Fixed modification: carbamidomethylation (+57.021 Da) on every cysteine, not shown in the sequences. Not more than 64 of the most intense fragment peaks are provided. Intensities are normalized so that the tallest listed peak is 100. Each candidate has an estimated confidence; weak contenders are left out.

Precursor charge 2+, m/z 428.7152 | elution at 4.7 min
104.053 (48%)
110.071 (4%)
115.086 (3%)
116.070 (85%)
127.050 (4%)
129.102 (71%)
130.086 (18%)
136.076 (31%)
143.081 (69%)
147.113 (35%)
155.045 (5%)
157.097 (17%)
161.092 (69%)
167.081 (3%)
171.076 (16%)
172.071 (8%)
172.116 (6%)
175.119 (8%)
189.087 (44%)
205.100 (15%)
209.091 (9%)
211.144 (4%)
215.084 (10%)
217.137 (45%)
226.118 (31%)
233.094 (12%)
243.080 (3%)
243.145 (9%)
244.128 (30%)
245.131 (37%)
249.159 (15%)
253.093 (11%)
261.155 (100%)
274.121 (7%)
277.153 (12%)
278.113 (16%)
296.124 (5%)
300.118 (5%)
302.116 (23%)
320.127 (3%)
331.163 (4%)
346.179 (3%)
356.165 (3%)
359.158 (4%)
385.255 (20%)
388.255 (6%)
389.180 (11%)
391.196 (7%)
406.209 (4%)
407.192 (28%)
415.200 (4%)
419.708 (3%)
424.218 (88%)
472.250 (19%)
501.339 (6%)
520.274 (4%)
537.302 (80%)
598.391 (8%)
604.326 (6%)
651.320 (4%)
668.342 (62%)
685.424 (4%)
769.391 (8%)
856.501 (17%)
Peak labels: y1 +K at 147.11; y2 +N at 261.16; y3 +Y at 424.22; y4 +L at 537.30; y5 +M at 668.34; y6 +T at 769.39; b2 +ST at 189.09; b3 +M at 320.13; y1-H2O at 129.10; y1-NH3 at 130.09; y2-H2O at 243.15; y2-NH3 at 244.13; y3-H2O at 406.21; y3-NH3 at 407.19; y4-NH3 at 520.27; y5-NH3 at 651.32; b2-H2O at 171.08; b3-H2O at 302.12; b4-H2O at 415.20; a2 at 161.09; prec-H2O 2+ at 419.71; internal TM-CO at 205.10; internal TM-H2O at 215.08; internal ML-CO at 217.14; internal TM at 233.09; internal ML at 245.13; internal LY-CO at 249.16; internal LY at 277.15; internal YN at 278.11; internal TML at 346.18; internal LYN at 391.20; imm M at 104.05; imm Y at 136.08
Peptide: STMLYNK
Probability correct: 0.99
Mods: none; Bonds covered: 6 of 6; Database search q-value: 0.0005; Precursor neutral mass: 855.416 Da

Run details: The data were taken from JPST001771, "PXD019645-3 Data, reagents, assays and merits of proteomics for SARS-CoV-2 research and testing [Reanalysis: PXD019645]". The sample: material: cells. Digestion: trypsin. The instrument used was Orbitrap Fusion Lumos.